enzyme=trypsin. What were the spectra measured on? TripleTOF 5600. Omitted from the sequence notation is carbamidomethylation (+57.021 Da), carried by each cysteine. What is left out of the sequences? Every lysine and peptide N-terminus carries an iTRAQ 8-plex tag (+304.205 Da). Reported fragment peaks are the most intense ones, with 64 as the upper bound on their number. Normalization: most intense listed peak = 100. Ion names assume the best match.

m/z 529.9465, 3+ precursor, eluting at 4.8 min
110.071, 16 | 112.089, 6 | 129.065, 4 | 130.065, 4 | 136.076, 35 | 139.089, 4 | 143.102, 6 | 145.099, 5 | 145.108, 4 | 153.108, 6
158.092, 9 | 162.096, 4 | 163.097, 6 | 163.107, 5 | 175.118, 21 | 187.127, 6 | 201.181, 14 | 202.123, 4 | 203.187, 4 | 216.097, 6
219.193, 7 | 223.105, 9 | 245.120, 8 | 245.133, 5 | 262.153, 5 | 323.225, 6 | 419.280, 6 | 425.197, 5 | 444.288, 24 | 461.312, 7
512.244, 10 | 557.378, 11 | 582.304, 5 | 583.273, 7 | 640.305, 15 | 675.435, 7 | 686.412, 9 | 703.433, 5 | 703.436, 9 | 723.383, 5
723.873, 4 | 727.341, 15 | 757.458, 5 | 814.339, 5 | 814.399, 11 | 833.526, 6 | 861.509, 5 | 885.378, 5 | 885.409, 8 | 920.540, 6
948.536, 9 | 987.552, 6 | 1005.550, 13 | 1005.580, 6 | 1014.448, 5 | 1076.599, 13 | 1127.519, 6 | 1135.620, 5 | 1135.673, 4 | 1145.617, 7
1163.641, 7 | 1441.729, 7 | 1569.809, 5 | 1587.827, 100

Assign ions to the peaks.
{"R-NH3 immonium": 112.09, "int. GA": 129.07, "Y immonium": 136.08, "y1-NH3": 158.09, "y1": 175.12, "int. SGA": 216.10, "y2-NH3": 245.12, "y2": 262.15, "y3": 425.20, "b1": 461.31, "y4": 512.24, "b2-NH3": 557.38, "b9++": 582.30, "y5": 583.27, "y6": 640.31, "a3": 675.44, "b3-NH3": 686.41, "b3": 703.44, "y7": 727.34, "b4-NH3": 757.46, "y8": 814.34, "b5": 861.51, "y9": 885.41, "a6": 920.54, "b6": 948.54, "b7-H2O": 987.55, "b7": 1005.55, "y10": 1014.45, "b8": 1076.60, "y11": 1127.52, "a9": 1135.62, "b9-H2O": 1145.62, "b9": 1163.64, "prec": 1587.83}

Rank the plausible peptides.
RLEASSGASYSR - high